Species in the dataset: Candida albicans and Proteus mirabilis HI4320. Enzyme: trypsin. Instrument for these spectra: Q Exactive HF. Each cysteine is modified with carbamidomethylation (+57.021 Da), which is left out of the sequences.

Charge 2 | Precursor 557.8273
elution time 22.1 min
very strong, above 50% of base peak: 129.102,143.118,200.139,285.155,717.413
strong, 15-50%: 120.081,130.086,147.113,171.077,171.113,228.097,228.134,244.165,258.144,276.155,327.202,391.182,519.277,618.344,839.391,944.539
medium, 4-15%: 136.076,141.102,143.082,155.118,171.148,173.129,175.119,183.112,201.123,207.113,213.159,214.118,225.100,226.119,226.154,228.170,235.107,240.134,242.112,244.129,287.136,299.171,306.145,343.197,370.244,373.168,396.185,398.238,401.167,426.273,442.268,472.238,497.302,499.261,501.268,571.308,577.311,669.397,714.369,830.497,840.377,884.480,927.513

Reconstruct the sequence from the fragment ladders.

The 2+ precursor ion, m/z 557.8273, has neutral mass 1113.640 Da.

y series, reading in from the C-terminus, initial value water plus a proton (19.018):
y1 147.113: +128.095 = K
y2 276.155: +129.042 = E
y3 391.182: +115.027 = D
y4 519.277: +128.095 = K
y5 618.344: +99.067 = V
y6 717.413: +99.069 = V
y7 830.497: +113.084 = L/I
y8 944.539: +114.042 = N
Step from the final y ion to the whole peptide (MH+): 170.11 = a gap consistent with A + V, or G + L/I

Reading the b ions from the N-terminus, with a proton (1.007) as the start:
b2 171.113: +170.106 = a gap consistent with A + V, or G + L/I
b3 285.155: +114.042 = N
b4 398.238: +113.083 = L/I
b5 497.302: +99.064 = V

That gives <170.106>NLVVKDEK; these steps do not settle the rest. L stands for leucine or isoleucine, which have the same mass.

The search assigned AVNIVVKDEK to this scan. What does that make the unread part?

170.106 Da is AV, whose residues add up to 170.106.
Calculated mass 1113.639 Da; observed 1113.640 Da.

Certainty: 99%
Assigned peaks:
129.102  y1-H2O
130.086  y1-NH3
143.118  a2
147.113  y1
171.113  b2
200.139  int(NI-CO)
213.159  int(IV)
214.118  int(VN)
228.134  int(NI)
228.170  int(VK)
244.129  int(KD)
258.144  y2-H2O
276.155  y2
285.155  b3
327.202  int(VNI)
343.197  int(VKD)
370.244  a4
373.168  y3-H2O
391.182  y3
398.238  b4
426.273  int(VNIV)
442.268  int(VVKD)
472.238  int(VKDE)
497.302  b5
501.268  y4-H2O
519.277  y4
618.344  y5
717.413  y6
830.497  y7
927.513  y8-NH3
944.539  y8
Probably co-isolated: TQGLHAMVTR (2+), giving y1 175.119, b3 287.136, y5 577.311, y6 714.369, y8 884.480